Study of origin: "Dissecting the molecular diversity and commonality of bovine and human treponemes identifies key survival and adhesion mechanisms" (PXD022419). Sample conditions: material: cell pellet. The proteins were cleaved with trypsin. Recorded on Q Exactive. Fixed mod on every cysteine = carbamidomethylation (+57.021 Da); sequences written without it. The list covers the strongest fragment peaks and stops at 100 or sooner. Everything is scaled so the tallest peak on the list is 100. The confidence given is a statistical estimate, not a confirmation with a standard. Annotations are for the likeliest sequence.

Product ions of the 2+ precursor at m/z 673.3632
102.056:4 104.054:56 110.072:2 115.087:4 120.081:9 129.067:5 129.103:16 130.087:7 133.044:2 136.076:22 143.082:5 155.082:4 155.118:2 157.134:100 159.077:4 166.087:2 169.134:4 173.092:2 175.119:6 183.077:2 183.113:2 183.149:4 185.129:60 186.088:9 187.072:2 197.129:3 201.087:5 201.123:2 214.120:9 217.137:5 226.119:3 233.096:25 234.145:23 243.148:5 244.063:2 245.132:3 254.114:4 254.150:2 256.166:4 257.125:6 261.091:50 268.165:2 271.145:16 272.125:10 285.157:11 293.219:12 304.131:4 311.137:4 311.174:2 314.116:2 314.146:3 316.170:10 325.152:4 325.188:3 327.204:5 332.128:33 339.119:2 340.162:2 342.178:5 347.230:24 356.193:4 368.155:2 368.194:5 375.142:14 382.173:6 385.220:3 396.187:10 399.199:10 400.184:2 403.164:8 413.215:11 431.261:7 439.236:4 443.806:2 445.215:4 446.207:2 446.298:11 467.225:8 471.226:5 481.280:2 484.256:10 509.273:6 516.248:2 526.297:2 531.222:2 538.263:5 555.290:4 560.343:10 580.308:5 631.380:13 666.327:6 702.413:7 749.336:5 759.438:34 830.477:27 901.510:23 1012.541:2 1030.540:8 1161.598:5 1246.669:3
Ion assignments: 234.15 is y(2) +SK, 347.23 is y(3) +L, 446.30 is y(4) +V, 560.34 is y(5) +N, 631.38 is y(6) +A, 702.41 is y(7) +A, 759.44 is y(8) +G, 830.48 is y(9) +A, 901.51 is y(10) +A, 1161.60 is y(12) +ME, 185.13 is b(2) +AI, 316.17 is b(3) +M, 445.22 is b(4) +E, 516.25 is b(5) +A, 129.10 is y(1)-H2O, 130.09 is y(1)-NH3, 1012.54 is y(11)-H2O, 157.13 is a(2), 115.09 is internal AA-CO, 129.07 is internal AG, 143.08 is internal AA, 173.09 is internal EA-CO, 183.08 is internal EA-H2O, 183.11 is internal LS-H2O, 186.09 is internal AN, 201.09 is internal EA, 201.12 is internal LS, 214.12 is internal NV, 217.14 is internal IM-CO, 233.10 is internal ME-CO, 245.13 is internal IM, 254.11 is internal EAA-H2O, 257.13 is internal AAN, 261.09 is internal ME, 272.13 is internal EAA, 285.16 is internal ANV, 314.12 is internal MEA-H2O, 314.15 is internal GAAN, 327.20 is internal NVL, 332.13 is internal MEA, 356.19 is internal AANV, 403.16 is internal MEAA, 102.06 is E immonium, 104.05 is M immonium
Candidate: AIMEAAGAANVLSK
Confidence: 99%
Could also be: none
Chemical formula: C57H100N16O19S; Theoretical neutral mass: 1344.7071 Da; Precursor error: +3.5 ppm; Share of listed intensity explained: 69%; Backbone bonds with an ion: 11 of 13; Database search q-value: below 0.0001